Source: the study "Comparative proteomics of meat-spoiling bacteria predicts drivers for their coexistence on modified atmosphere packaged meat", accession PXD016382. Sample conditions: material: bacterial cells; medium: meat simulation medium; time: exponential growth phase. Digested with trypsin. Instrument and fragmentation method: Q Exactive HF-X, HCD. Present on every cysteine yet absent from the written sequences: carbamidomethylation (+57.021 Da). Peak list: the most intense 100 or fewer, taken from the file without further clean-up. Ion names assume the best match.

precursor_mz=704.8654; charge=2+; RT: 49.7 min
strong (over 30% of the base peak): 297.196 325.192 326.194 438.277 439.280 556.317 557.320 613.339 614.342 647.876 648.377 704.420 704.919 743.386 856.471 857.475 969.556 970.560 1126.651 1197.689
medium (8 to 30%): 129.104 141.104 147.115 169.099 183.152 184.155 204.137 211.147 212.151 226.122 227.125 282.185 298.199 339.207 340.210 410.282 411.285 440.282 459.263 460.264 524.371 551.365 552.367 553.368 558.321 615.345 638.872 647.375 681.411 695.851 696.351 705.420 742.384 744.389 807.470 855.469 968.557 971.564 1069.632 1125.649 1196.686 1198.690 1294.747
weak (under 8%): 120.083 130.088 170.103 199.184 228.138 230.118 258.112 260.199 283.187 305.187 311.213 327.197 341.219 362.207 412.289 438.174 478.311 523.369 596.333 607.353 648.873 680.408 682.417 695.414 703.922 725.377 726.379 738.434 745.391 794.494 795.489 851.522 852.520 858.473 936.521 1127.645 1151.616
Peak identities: 147.115 [y1] | 260.199 [y2] | 478.311 [y4] | 607.353 [y5] | 807.470 [y7] | 936.521 [y8] | 1151.616 [y10] | 258.112 [b2] | 129.104 [y1-H2O] | 130.088 [y1-NH3] | 230.118 [a2] | 695.851 [prec-H2O 2+] | 120.083 [F immonium] | 696.351 [prec-H2O 2+ isotope]
Candidates, best first:
#1 QENTETVEAFLK (high, 90%)
Elemental formula: C61H97N15O23; Calculated mass: 1407.6882 Da; Precursor mass error: +19.9 ppm; Explained intensity: 6%; Observed mass: 1407.716 Da
Probable second peptide in the scan: IPAGVLLEGPPGTGK, charge 2, m/z 703.42; its peaks: 204.137 [y2] | 211.147 [b2] | 282.185 [b3] | 305.187 [y3] | 339.207 [b4] | 362.207 [y4] | 438.277 [b5] | 459.263 [y5] | 551.365 [b6] | 556.317 [y6] | 613.339 [y7] | 742.384 [y8] | 855.469 [y9] | 968.557 [y10]